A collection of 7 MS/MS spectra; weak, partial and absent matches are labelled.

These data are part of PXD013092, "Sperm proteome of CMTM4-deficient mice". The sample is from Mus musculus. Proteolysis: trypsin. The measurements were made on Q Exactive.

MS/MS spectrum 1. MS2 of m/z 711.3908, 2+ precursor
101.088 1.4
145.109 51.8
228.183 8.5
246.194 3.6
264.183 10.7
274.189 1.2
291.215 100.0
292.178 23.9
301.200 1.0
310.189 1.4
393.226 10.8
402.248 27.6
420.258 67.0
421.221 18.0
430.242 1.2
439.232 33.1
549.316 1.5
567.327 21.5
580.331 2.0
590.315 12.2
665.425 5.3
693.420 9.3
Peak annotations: 145.109 whole tag
Top candidate: [+144.1021]-GNIATNHNLPAR
Estimated probability: 60%
Precursor neutral mass: 1420.767 Da

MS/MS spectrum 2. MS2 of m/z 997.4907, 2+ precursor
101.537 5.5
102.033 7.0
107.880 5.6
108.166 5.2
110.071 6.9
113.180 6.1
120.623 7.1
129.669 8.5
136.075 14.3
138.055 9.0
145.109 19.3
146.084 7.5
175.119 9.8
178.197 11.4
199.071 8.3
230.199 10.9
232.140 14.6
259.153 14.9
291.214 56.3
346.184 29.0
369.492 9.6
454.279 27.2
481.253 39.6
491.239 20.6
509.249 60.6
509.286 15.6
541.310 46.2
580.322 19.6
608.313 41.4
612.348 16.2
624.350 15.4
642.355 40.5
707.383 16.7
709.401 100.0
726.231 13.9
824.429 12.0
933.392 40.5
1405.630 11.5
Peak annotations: 291.214 y1+, 454.279 y2+, 541.310 y3+, 612.348 y4+, 709.401 y5+, 824.429 y6+, 259.153 b1+, 346.184 b2+, 509.249 b3+, 608.313 b4+, 707.383 b5+, 491.239 b3-H2O+, 481.253 a3+, 580.322 a4+, 136.075 Y immonium, 145.109 whole tag
Top candidate: [+144.1021]-NSYVVGQYDDPASYK[+144.1021]
Estimated probability: 99%
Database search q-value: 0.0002; Protein: Glucose-6-phosphate 1-dehydrogenase 2 (G6pd2, P97324); Taxon: Mus musculus; Precursor neutral mass: 1992.967 Da

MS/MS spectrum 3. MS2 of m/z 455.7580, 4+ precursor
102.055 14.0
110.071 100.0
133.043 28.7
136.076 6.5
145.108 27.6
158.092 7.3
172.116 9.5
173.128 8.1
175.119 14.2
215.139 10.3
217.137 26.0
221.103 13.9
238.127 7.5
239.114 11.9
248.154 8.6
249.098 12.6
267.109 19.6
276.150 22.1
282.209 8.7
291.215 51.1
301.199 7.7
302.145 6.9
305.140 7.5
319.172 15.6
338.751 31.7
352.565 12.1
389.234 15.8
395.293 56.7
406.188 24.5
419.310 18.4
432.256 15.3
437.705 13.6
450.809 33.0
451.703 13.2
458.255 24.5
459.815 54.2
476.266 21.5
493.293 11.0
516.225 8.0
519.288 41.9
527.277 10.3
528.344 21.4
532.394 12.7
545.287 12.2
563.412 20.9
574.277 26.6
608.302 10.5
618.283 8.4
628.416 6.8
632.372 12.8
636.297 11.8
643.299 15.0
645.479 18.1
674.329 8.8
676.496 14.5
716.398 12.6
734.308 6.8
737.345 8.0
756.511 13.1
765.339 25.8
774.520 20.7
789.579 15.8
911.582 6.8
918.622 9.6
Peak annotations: 291.215 y1+, 563.412 y2+, 282.209 y2++, 676.496 y3+, 338.751 y3++, 789.579 y4+, 395.293 y4++, 918.622 y5+, 459.815 y5++, 528.344 y6++, 352.565 y6+++, 716.398 y9++, 276.150 b1+, 389.234 b2+, 476.266 b3+, 636.297 b4+, 765.339 b5+, 451.703 b6++, 516.225 b7++, 450.809 y5-H2O++, 458.255 b3-H2O+, 618.283 b4-H2O+, 248.154 a1+, 608.302 a4+, 737.345 a5+, 239.114 int. EH-CO, 249.098 int. EH-H2O, 267.109 int. EH, 628.416 int. ELLK[+144.1021], 102.055 E immonium, 110.071 H immonium, 133.043 C(cam) immonium, 145.108 whole tag
Top candidate: [+144.1021]-MLSC[+57.0215]EHELLK[+144.1021]K[+144.1021]
Estimated probability: 99%
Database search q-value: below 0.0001; Protein: Cysteine-rich secretory protein 1 (Crisp1, Q03401); Taxon: Mus musculus; Precursor neutral mass: 1819.003 Da

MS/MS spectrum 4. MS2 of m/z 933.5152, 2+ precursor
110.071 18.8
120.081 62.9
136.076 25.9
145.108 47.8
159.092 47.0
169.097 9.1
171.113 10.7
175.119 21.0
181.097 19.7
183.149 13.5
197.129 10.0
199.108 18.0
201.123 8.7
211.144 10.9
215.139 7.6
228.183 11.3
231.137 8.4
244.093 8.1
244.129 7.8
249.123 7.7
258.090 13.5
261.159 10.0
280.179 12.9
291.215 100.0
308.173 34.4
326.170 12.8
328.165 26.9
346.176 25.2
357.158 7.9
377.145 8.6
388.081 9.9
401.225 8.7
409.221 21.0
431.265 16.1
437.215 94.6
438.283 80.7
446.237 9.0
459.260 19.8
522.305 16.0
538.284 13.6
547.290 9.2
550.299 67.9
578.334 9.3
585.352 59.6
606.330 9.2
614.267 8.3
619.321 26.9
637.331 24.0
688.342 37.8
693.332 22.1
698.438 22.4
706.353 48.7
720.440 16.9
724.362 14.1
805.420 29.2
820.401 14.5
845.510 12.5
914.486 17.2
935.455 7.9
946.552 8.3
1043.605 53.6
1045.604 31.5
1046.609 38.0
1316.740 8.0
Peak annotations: 291.215 y1+, 438.283 y2+, 585.352 y3+, 698.438 y4+, 845.510 y5+, 946.552 y6+, 1043.605 y7+, 522.305 y7++, 1316.740 y10+, 308.173 b1+, 437.215 b2+, 550.299 b3+, 637.331 b4+, 724.362 b5+, 619.321 b4-H2O+, 706.353 b5-H2O+, 805.420 b6-H2O+, 280.179 a1+, 409.221 a2+, 171.113 int. PT-CO, 181.097 int. PT-H2O, 197.129 int. VP, 199.108 int. PT, 201.123 int. IS, 249.123 int. TF, 261.159 int. FL, 328.165 int. PTF-H2O, 346.176 int. PTF, 459.260 int. PTFL, 606.330 int. PTFLF, 120.081 F immonium, 136.076 Y immonium, 145.108 whole tag
Top candidate: [+144.1021]-YEISSVPTFLFFK[+144.1021]
Estimated probability: 99%
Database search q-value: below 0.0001; Protein: Glutaredoxin-3 (Glrx3, Q9CQM9); Taxon: Mus musculus; Precursor neutral mass: 1865.016 Da

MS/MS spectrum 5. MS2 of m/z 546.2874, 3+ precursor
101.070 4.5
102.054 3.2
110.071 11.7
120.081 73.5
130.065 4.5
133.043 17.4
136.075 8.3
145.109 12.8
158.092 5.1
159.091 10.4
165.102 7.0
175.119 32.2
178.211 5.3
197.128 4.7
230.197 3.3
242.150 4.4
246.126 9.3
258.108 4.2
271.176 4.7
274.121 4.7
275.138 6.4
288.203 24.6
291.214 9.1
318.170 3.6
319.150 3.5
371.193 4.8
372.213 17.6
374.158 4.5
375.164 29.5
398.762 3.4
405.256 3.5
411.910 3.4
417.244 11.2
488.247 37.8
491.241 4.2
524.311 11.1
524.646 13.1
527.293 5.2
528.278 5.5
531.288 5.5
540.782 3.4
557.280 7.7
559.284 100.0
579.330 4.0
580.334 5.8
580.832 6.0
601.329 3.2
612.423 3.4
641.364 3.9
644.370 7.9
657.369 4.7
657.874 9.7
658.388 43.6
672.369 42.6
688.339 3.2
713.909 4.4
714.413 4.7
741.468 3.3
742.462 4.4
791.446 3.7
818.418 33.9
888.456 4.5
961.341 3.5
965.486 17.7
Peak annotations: 175.119 y1+, 288.203 y2+, 417.244 y3+, 658.388 y5+, 818.418 y6+, 965.486 y7+, 375.164 b2+, 488.247 b3+, 559.284 b4+, 672.369 b5+, 158.092 y1-NH3+, 271.176 y2-NH3+, 527.293 y4-H2O+, 528.278 y4-NH3+, 641.364 y5-NH3+, 531.288 a4+, 644.370 a5+, 242.150 int. LQ, 246.126 int. C[+57.0215]L-CO, 258.108 int. QE, 274.121 int. C[+57.0215]L, 371.193 int. LQE, 101.070 Q immonium, 102.054 E immonium, 120.081 F immonium, 133.043 C(cam) immonium, 145.109 whole tag
Top candidate: [+144.1021]-DDLALFC[+57.0215]LQELR
Estimated probability: 99%
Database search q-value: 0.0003; Protein: ER membrane protein complex subunit 2 (Emc2, Q9CRD2); Taxon: Mus musculus; Precursor neutral mass: 1635.840 Da

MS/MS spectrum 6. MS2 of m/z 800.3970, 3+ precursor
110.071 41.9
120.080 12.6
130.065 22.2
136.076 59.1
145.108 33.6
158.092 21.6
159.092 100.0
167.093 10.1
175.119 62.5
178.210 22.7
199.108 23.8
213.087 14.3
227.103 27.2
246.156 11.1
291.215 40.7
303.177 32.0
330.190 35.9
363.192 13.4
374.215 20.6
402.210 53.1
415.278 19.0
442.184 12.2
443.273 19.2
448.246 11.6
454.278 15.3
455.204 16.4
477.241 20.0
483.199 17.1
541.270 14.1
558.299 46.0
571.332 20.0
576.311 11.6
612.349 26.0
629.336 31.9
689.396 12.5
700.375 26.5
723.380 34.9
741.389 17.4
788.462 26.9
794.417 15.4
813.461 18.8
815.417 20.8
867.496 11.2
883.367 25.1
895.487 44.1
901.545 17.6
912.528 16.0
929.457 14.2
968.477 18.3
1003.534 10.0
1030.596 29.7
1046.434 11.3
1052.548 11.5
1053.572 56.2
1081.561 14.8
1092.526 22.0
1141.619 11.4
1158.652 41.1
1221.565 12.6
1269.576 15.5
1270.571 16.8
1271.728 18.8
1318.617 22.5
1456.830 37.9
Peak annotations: 175.119 y1+, 246.156 y2+, 558.299 y5+, 629.336 y6+, 815.417 y7+, 929.457 y8+, 1092.526 y9+, 1221.565 y10+, 1318.617 y11+, 363.192 b5++, 895.487 b7+, 448.246 b7++, 1081.561 b8+, 158.092 y1-NH3+, 541.270 y5-NH3+, 867.496 a7+, 1053.572 a8+, 110.071 H immonium, 136.076 Y immonium, 159.092 W immonium, 145.108 whole tag
Top candidate: [+144.1021]-RHGETLGWPEYNWAPNTAR
Estimated probability: 99%
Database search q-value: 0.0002; Protein: Angiotensin-converting enzyme (Ace, P09470); Taxon: Mus musculus; Precursor neutral mass: 2398.169 Da

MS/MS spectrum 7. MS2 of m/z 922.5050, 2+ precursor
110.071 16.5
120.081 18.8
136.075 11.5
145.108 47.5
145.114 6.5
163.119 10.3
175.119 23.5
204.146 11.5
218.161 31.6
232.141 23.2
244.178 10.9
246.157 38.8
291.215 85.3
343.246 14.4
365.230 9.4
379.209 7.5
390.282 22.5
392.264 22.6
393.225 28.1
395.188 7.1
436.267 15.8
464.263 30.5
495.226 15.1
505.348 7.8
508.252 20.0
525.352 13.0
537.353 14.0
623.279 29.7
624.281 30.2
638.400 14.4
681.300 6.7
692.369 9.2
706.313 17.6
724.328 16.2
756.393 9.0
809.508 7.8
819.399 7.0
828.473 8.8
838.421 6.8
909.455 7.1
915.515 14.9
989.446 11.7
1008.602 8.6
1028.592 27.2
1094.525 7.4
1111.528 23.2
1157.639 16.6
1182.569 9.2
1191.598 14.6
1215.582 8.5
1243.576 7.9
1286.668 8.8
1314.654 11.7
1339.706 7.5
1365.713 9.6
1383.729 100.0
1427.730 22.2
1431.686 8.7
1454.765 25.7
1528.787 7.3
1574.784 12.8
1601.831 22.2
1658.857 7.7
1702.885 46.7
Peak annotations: 291.215 y1+, 390.282 y2+, 537.353 y3+, 638.400 y4+, 232.141 b1+, 379.209 b2+, 508.252 b3+, 623.279 b4+, 724.328 b5+, 706.313 b5-H2O+, 819.399 b6-H2O+, 204.146 a1+, 120.081 F immonium, 145.108 whole tag
Top candidate: [+144.1021]-SFEDTIAQGITFVK[+144.1021]
Estimated probability: 99%
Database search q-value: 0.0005; Protein: Thioredoxin domain-containing protein 5 (Txndc5, Q91W90); Taxon: Mus musculus; Precursor neutral mass: 1842.995 Da